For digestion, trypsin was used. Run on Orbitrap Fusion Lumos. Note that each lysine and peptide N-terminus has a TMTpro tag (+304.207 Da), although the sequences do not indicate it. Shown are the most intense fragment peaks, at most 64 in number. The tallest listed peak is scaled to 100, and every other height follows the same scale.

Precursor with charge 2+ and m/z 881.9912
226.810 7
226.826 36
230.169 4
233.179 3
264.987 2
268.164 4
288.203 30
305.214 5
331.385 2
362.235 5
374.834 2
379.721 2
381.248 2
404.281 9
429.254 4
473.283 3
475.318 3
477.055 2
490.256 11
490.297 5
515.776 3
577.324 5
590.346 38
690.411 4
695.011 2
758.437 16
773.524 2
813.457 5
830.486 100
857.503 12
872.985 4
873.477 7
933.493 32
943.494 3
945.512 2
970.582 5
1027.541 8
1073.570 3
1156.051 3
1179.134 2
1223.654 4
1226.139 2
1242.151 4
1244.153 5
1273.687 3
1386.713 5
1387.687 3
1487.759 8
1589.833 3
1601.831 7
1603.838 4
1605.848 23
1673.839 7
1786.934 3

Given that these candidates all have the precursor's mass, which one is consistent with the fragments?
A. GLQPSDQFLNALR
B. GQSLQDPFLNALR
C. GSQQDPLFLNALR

Option B. Ion matches (b and y): 4 for A, 11 for B and 4 for C.

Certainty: 99%
Assigned peaks: 830.486 y7; 933.493 b6; 288.203 y2; 873.477 prec-17^2; 305.214 whole tag; 577.324 b3; 490.297 b2; 362.235 b1; 813.457 y7-17; 690.411 b4; 872.985 prec-18^2; 1073.570 y9; 1273.687 y11; 473.283 y4; 945.512 y8